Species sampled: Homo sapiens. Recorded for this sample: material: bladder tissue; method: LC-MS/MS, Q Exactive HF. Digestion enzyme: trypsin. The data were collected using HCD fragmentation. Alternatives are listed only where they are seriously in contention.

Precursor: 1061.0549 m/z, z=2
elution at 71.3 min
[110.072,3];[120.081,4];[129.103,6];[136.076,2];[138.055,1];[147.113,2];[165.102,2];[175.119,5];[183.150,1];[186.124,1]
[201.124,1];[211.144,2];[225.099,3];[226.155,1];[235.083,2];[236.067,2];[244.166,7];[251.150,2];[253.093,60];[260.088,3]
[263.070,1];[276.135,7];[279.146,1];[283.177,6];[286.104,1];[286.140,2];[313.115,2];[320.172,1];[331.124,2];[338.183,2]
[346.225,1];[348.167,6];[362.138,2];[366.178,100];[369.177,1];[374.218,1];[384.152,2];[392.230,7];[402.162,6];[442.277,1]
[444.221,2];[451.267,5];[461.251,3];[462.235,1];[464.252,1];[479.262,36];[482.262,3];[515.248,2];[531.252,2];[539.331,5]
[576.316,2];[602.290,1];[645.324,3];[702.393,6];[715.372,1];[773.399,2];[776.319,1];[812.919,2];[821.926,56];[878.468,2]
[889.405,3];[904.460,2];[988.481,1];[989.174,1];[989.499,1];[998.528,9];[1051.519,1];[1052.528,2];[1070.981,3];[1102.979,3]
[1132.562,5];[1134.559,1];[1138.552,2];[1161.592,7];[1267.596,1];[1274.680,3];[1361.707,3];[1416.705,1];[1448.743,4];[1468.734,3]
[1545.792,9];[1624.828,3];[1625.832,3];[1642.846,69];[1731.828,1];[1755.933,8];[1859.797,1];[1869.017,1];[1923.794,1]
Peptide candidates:
1) DHILPPSSIYPSVLASGPDR (99%)
Modified residues: none | Chemical formula: C95H149N25O30 | Calculated mass: 2120.0902 Da | Matched intensity: 77% | Organism: Homo sapiens | Measured neutral mass: 2120.095 Da | Order not shown by the fragments: D1-H2, P11-V13, G17-D19
Peak assignments: 110.072 (Imm-H) | 136.076 (Imm-Y) | 175.119 (y1) | 183.150 (int. LP-28) | 201.124 (int. SI) | 211.144 (int. LP) | 225.099 (a2) | 235.083 (b2-18) | 251.150 (int. HI) | 253.093 (b2) | 338.183 (a3) | 348.167 (b3-18) | 366.178 (b3) | 369.177 (int. PPSS) | 444.221 (y4) | 451.267 (a4) | 461.251 (b4-18) | 479.262 (b4) | 482.262 (int. PPSSI) | 531.252 (y5) | 576.316 (b5) | 602.290 (y6) | 645.324 (b12-18^2) | 715.372 (y7) | 773.399 (y15^2) | 812.919 (y16-18^2) | 821.926 (y16^2) | 878.468 (y17^2) | 998.528 (y10) | 1161.592 (y11) | 1274.680 (y12) | 1361.707 (y13) | 1448.743 (y14) | 1545.792 (y15) | 1624.828 (y16-18) | 1625.832 (y16-17) | 1642.846 (y16) | 1755.933 (y17) | 1869.017 (y18)